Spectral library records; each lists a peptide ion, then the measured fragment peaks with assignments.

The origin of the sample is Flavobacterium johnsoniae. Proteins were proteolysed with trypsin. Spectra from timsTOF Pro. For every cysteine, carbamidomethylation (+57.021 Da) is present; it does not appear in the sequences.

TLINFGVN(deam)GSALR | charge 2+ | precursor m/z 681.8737
(261.126 0.084)
(269.171 0.061)
(279.081 0.077)
(288.206 0.060) y2
(312.155 0.056)
(328.226 0.078) b3
(359.241 0.065) y3
(375.198 0.080)
(383.203 0.064)
(397.241 0.083)
(403.190 0.061)
(418.207 0.130) int(NFGV)
(425.239 0.075) b4-NH3
(430.272 0.073)
(443.271 0.084)
(458.241 0.092)
(460.240 0.055)
(461.746 0.073)
(476.252 0.054)
(476.749 0.083)
(498.237 0.125)
(501.234 0.072)
(503.257 0.075)
(515.254 0.090)
(566.299 0.075) y11-NH3²⁺
(566.789 0.078)
(567.298 0.091)
(572.314 0.098) b5-NH3
(583.815 0.060)
(589.334 0.061) b5
(590.340 0.068)
(597.304 0.100)
(607.805 0.065)
(608.774 0.081)
(617.274 0.056)
(618.319 0.424) y6
(659.270 0.059)
(663.305 0.054)
(672.870 0.084) parent-H2O²⁺
(673.859 0.126)
(675.337 0.054)
(676.679 0.093)
(677.017 0.066)
(678.332 0.093)
(692.819 0.055)
(717.384 0.282) y7
(745.418 0.069) b7
(756.388 0.070) y8-H2O
(774.409 0.913) y8
(815.421 0.135)
(861.462 0.066)
(879.576 0.070)
(894.437 0.073)
(921.475 0.645) y9
(985.516 0.078)
(987.451 0.061)
(1005.444 0.130)
(1006.482 0.054)
(1019.502 0.056)
(1035.523 1.000) y10
(1148.600 0.149) y11
(1151.617 0.060)
(1240.589 0.057)
(1362.739 0.335) parent
Conf.: high